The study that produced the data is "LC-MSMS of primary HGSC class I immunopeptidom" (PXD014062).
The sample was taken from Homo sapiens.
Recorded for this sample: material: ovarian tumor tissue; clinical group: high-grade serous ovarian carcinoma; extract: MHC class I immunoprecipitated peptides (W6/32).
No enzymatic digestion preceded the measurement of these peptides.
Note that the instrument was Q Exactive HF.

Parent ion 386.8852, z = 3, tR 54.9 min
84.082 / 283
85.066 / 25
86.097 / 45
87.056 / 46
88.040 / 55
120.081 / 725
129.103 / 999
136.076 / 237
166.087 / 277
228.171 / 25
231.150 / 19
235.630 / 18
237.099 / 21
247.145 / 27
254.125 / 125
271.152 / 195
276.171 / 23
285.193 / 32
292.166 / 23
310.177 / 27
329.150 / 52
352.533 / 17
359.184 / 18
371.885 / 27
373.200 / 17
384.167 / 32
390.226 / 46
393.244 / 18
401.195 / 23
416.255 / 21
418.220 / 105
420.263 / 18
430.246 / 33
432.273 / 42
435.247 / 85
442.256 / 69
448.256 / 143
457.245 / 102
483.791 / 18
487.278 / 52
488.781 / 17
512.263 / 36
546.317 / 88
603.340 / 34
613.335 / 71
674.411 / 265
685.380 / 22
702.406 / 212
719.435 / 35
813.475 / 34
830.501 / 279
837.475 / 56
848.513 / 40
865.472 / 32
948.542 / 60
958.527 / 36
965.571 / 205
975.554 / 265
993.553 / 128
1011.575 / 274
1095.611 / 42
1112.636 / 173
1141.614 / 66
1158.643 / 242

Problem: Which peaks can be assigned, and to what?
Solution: y1 (166.09), y2 (329.15), y3 (457.25), y5 (613.34), b2 (271.15), b3 (418.22), b4 (546.32), b5 (603.34), b6 (702.41), b7 (830.50), b2-NH3 (254.13), b3-NH3 (401.20), b6-NH3 (685.38), b7-NH3 (813.48), b8-H2O (975.55), a1 (87.06), a3 (390.23), a6 (674.41), parent (1158.64), VK internal (228.17), FK internal (276.17), KGV internal (285.19), KY internal (292.17), RFK internal (432.27), GVKY internal (448.26), imm K-NH3 (84.08), imm F (120.08), imm Y (136.08)

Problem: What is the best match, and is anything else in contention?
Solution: NRFKGVKYF
Confidence: 99%

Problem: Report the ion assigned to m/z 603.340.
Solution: Peak at m/z 603.340, assigned b5: the first 5 residues (NRFKG), charge 1+.

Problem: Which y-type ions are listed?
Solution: y1, y2, y3 and y5.